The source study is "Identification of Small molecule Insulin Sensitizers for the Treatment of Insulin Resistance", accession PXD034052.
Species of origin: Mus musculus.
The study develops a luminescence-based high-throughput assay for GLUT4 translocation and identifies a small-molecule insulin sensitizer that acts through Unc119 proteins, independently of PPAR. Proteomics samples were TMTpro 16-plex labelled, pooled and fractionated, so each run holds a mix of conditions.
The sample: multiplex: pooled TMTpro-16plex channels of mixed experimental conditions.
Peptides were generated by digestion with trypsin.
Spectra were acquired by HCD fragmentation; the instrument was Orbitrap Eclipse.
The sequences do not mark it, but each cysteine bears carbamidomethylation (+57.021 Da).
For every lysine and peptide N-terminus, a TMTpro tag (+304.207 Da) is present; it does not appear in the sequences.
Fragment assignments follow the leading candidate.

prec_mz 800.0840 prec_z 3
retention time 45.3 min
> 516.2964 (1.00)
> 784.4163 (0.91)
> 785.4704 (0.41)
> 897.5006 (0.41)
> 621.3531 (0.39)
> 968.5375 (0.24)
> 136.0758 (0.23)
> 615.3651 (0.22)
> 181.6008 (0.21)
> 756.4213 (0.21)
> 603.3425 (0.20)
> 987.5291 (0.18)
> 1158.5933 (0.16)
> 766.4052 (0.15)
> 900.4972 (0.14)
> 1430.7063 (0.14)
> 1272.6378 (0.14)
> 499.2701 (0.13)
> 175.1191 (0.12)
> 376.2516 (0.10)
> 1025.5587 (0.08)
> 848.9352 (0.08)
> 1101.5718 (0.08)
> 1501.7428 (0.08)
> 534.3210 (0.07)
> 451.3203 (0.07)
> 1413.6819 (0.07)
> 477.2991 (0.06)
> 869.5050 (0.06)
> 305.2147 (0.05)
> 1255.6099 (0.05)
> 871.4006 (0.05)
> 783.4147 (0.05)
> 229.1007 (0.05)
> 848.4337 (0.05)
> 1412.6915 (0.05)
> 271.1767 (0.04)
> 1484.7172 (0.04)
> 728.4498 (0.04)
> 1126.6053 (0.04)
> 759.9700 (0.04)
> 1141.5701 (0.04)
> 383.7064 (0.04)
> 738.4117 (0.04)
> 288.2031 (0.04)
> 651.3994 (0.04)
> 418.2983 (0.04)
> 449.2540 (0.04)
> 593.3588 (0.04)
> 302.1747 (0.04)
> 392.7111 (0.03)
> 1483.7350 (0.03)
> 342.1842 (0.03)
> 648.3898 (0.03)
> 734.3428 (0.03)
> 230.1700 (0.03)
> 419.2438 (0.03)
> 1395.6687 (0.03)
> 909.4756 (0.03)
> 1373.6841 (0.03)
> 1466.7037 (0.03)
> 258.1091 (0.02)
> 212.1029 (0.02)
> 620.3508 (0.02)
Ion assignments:
imm Y 136.0758
y1 175.1191
internal PM 229.1007
y2-NH3 271.1767
y2 288.2031
cleaved tag 305.2147
internal PML 342.1842
b1 376.2516
y3 419.2438
b2 477.2991
y4-NH3 499.2701
y4 516.2964
b3 534.3210
a4 593.3588
b4-H2O 603.3425
y5 615.3651
b4 621.3531
y6 728.4498
a5 756.4213
b5-H2O 766.4052
b5 784.4163
y7 785.4704
a6 869.5050
b6 897.5006
y8 900.4972
b7 968.5375
y9 987.5291
b8 1025.5587
y10 1101.5718
b9 1126.6053
y11-NH3 1141.5701
y11 1158.5933
y12-NH3 1255.6099
y12 1272.6378
y13 1373.6841
y14-H2O 1412.6915
y14-NH3 1413.6819
y14 1430.7063
y15-H2O 1483.7350
y15-NH3 1484.7172
y15 1501.7428
Match: ATGSYIAGTNGNSN[Deamidated]GLVPMLR
Probability correct: 0.99
Close rivals: n/a
Modifications: deamidation on N14 | Monoisotopic mass: 2397.2283 Da | Error: +0.8 ppm | Bond coverage: 20 of 20 | From protein: Ribonucleoside-diphosphate reductase large subunit (Rrm1, P07742) | Location: 257-277 | Order not shown by the fragments: none